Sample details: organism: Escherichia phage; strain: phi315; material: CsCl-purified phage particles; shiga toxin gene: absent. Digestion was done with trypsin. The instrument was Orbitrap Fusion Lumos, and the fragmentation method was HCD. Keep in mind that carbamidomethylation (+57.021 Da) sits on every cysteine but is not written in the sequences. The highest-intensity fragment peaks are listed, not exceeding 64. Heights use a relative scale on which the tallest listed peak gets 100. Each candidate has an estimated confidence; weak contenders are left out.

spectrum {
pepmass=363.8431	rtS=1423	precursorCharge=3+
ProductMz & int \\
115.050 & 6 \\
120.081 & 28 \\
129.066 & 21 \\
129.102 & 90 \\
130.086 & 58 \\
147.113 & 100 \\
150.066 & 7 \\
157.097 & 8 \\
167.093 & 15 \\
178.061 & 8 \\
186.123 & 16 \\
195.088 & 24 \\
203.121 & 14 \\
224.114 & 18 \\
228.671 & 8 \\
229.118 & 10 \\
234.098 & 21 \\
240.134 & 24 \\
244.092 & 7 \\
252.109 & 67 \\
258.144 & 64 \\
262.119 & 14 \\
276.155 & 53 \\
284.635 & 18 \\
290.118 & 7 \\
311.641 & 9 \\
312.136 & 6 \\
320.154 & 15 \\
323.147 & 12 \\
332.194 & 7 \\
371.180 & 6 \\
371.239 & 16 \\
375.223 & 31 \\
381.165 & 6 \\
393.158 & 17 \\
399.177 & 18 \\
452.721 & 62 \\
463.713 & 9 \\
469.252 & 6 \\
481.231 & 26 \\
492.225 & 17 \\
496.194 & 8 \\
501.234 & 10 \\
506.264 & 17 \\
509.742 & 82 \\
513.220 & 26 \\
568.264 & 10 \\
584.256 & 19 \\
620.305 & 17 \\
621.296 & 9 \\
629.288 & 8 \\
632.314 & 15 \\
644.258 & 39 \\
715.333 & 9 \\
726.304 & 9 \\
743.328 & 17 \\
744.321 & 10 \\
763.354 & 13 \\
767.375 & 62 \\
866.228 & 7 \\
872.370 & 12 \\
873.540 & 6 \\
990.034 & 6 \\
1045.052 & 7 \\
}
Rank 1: AGGHFNMVEK (very strong)
Mods: none
Molecular formula: C47H72N14O14S
Calculated mass: 1088.5073 Da
Mass error: +0.1 ppm
Intensity explained: 68%
Bond coverage: 9 of 9
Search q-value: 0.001
Observed mass: 1088.507 Da
Assignments: 115.05 is internal-GG, 120.08 is imm(F), 129.07 is b2+, 129.10 is y1-H2O+, 130.09 is y1-NH3+, 147.11 is y1+, 167.09 is internal-GH-CO, 195.09 is internal-GH, 229.12 is internal-VE, 252.11 is internal-GGH, 258.14 is y2-H2O+, 262.12 is internal-FN, 276.16 is y2+, 323.15 is b4+, 375.22 is y3+, 393.16 is internal-FNM, 399.18 is b8-NH3++, 452.72 is y7++, 481.23 is y8++, 492.23 is internal-FNMV, 501.23 is y9-NH3++, 506.26 is y4+, 509.74 is y9++, 584.26 is b6+, 620.31 is y5+, 767.38 is y6+